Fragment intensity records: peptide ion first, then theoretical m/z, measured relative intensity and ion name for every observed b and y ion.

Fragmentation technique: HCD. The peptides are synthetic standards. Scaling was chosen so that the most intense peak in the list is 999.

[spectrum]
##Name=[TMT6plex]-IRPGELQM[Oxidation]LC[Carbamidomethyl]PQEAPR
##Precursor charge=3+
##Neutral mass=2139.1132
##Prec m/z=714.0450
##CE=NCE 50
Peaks
1023.615; 209 [b7]
970.477; 89 [y8]
895.556; 194 [b6]
857.393; 149 [y7]
782.472; 537 [b5]
697.363; 671 [y6]
653.430; 75 [b4]
600.310; 194 [y5]
585.829; 75 [b8++]
512.311; 999 [b7++]
499.355; 209 [b2]
472.251; 194 [y4]
448.282; 298 [b6++]
391.740; 805 [b5++]
343.254; 716 [b1]
343.209; 671 [y3]
327.218; 119 [b4++]
272.172; 626 [y2]
250.181; 89 [b2++]
175.119; 984 [y1]
172.108; 45 [y3++]

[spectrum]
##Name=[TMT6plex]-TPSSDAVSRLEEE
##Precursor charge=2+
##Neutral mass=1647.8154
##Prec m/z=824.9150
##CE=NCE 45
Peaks
1318.612; 130 [y12]
1221.559; 50 [y11]
1134.527; 30 [y10]
1047.495; 40 [y9]
974.499; 30 [b8]
932.468; 470 [y8]
887.467; 110 [b7]
861.431; 50 [y7]
788.399; 390 [b6]
762.363; 80 [y6]
717.362; 669 [b5]
675.331; 70 [y5]
602.335; 70 [b4]
565.804; 30 [b9++]
519.230; 20 [y4]
515.303; 100 [b3]
406.146; 10 [y3]
331.218; 999 [b1]
277.103; 40 [y2]
148.060; 130 [y1]

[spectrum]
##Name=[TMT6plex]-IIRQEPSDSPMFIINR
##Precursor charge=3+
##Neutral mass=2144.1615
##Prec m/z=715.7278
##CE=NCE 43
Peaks
1276.635; 160 [y11]
1255.684; 30 [b9]
1179.583; 50 [y10]
1168.652; 80 [b8]
1092.551; 60 [y9]
986.032; 40 [b15++]
977.524; 430 [y8]
890.492; 310 [y7]
869.541; 60 [b5]
815.927; 110 [b12++]
793.439; 170 [y6]
742.392; 430 [b11++]
676.872; 200 [b10++]
662.398; 300 [y5]
628.346; 420 [b9++]
612.439; 140 [b3]
584.830; 999 [b8++]
527.316; 70 [b7++]
515.330; 90 [y4]
483.800; 40 [b6++]
456.338; 320 [b2]
435.274; 300 [b5++]
402.246; 170 [y3]
370.753; 100 [b4++]
343.254; 709 [b1]
306.723; 310 [b3++]
289.162; 170 [y2]
175.119; 639 [y1]

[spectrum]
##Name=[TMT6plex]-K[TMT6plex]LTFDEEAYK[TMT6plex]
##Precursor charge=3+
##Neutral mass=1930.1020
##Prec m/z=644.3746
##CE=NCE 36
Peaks
1555.841; 10 [b9]
1392.777; 40 [b8]
1344.688; 40 [y9]
1321.740; 50 [b7]
1231.604; 60 [y8]
1192.698; 30 [b6]
1130.557; 80 [y7]
1063.655; 70 [b5]
983.488; 120 [y6]
868.461; 270 [y5]
801.560; 30 [b3]
778.424; 70 [b9++]
739.419; 170 [y4]
700.512; 30 [b2]
696.892; 310 [b8++]
661.374; 519 [b7++]
610.376; 300 [y3]
596.853; 290 [b6++]
587.428; 50 [b1]
539.339; 270 [y2]
532.331; 999 [b5++]
474.818; 90 [b4++]
401.284; 250 [b3++]
376.276; 230 [y1]
350.760; 130 [b2++]
294.218; 110 [b1++]

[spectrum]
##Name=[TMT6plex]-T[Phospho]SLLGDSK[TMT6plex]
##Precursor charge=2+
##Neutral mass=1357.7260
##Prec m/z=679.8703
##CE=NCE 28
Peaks
983.465; 30 [b7]
948.556; 410 [y7]
896.433; 370 [b6]
861.524; 80 [y6]
781.406; 30 [b5]
748.440; 280 [y5]
724.384; 220 [b4]
635.356; 470 [y4]
611.300; 190 [b3]
578.335; 100 [y3]
498.216; 70 [b2]
463.308; 999 [y2]
411.184; 509 [b1]
376.276; 190 [y1]

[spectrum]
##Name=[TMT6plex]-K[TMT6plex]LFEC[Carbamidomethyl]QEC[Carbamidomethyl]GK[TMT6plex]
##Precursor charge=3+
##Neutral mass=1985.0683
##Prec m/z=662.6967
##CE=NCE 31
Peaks
1393.755; 40 [b7]
1286.571; 90 [y8]
1264.712; 40 [b6]
1139.502; 180 [y7]
1136.654; 80 [b5]
1010.460; 350 [y6]
976.623; 180 [b4]
850.429; 230 [y5]
847.581; 80 [b3]
805.907; 70 [b9++]
777.396; 280 [b8++]
722.370; 589 [y4]
700.512; 40 [b2]
697.381; 999 [b7++]
632.860; 679 [b6++]
593.328; 839 [y3]
568.831; 490 [b5++]
505.733; 80 [y6++]
488.815; 669 [b4++]
433.297; 529 [y2]
425.718; 30 [y5++]
424.294; 350 [b3++]
376.276; 180 [y1]
350.760; 230 [b2++]
297.168; 110 [y3++]
294.218; 150 [b1++]

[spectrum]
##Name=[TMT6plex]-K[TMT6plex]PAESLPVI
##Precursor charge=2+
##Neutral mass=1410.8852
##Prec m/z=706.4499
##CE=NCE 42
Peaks
1084.677; 60 [b6]
971.593; 180 [b5]
884.561; 130 [b4]
755.518; 30 [b3]
684.481; 10 [b2]
640.903; 20 [b8++]
591.368; 60 [b7++]
587.428; 500 [b1]
542.842; 350 [b6++]
528.339; 50 [y5]
486.300; 999 [b5++]
442.784; 599 [b4++]
328.223; 130 [y3]
231.170; 110 [y2]
132.102; 10 [y1]

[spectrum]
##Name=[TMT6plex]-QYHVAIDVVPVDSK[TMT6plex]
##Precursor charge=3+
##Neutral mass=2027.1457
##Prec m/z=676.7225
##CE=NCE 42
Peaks
1056.568; 50 [b7]
873.524; 20 [y6]
828.457; 40 [b5]
774.456; 280 [y5]
757.419; 70 [b4]
677.403; 110 [y4]
676.382; 20 [b10++]
658.351; 330 [b3]
578.335; 230 [y3]
528.787; 410 [b7++]
521.292; 260 [b2]
471.274; 50 [b6++]
463.308; 370 [y2]
414.732; 500 [b5++]
387.732; 20 [y5++]
379.213; 480 [b4++]
376.276; 110 [y1]
358.229; 140 [b1]
329.679; 999 [b3++]

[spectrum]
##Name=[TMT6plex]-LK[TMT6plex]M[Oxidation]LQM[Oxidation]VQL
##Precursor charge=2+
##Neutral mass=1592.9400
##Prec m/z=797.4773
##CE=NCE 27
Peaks
1334.794; 50 [b7]
1251.700; 20 [y8]
1235.726; 40 [b6]
1088.690; 60 [b5]
960.632; 40 [b4]
847.548; 20 [b3]
731.930; 999 [b8++]
667.901; 799 [b7++]
634.323; 20 [y5]
618.366; 370 [b6++]
544.849; 130 [b5++]
506.264; 40 [y4]
480.819; 30 [b4++]
359.229; 40 [y3]
343.254; 70 [b1]
260.160; 120 [y2]

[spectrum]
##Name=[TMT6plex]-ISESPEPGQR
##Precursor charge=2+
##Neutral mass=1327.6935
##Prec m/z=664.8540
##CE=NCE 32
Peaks
1154.589; 90 [b9]
1026.531; 30 [b8]
986.454; 320 [y9]
899.422; 50 [y8]
872.456; 919 [b6]
770.379; 200 [y7]
743.414; 20 [b5]
683.347; 100 [y6]
646.361; 210 [b4]
559.329; 210 [b3]
457.252; 999 [y4]
430.286; 60 [b2]
343.254; 260 [b1]
175.119; 170 [y1]

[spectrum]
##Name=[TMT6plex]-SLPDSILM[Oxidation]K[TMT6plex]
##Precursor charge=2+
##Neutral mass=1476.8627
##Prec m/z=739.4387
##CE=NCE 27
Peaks
1048.591; 285 [y7]
836.511; 285 [y5]
642.366; 714 [b4]
430.286; 999 [b2]
376.276; 143 [y1]
317.202; 285 [b1]

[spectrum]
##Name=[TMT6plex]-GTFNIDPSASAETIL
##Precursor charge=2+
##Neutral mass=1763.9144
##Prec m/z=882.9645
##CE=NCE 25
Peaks
1520.743; 40 [b13]
1419.695; 80 [b12]
1290.653; 100 [b11]
1219.616; 160 [b10]
1132.584; 320 [b9]
1061.547; 110 [b8]
888.467; 40 [y9]
877.462; 999 [b6]
762.435; 360 [b5]
649.351; 40 [b4]
346.234; 30 [y3]
245.186; 70 [y2]

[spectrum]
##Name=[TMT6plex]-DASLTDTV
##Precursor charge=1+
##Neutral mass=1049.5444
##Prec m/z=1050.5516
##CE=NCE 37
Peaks
933.473; 40 [b7]
832.425; 470 [b6]
717.398; 110 [b5]
616.350; 310 [b4]
503.266; 999 [b3]
416.234; 480 [b2]
345.197; 719 [b1]

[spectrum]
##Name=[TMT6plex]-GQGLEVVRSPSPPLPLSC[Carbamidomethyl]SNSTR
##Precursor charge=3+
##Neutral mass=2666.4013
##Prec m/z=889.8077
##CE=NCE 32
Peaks
1599.780; 133 [y15]
1512.748; 266 [y14]
1339.753; 67 [b11]
1328.663; 333 [y12]
1247.152; 200 [b22++]
1231.610; 200 [y11]
1191.116; 67 [y22++]
1153.112; 133 [b20++]
1127.086; 266 [y21++]
1052.575; 133 [b18++]
1042.034; 133 [y19++]
1021.473; 599 [y9]
977.512; 400 [y18++]
972.559; 133 [b17++]
929.043; 200 [b16++]
927.978; 67 [y17++]
912.535; 133 [b7]
878.444; 133 [y16++]
823.975; 999 [b14++]
813.467; 266 [b6]
811.336; 133 [y7]
767.433; 133 [b13++]
714.398; 466 [b5]
670.380; 733 [b11++]
664.835; 866 [y12++]
585.356; 133 [b4]
578.338; 400 [b9++]
534.822; 666 [b8++]
511.240; 200 [y9++]
472.272; 67 [b3]
415.250; 133 [b2]
287.192; 133 [b1]
175.119; 333 [y1]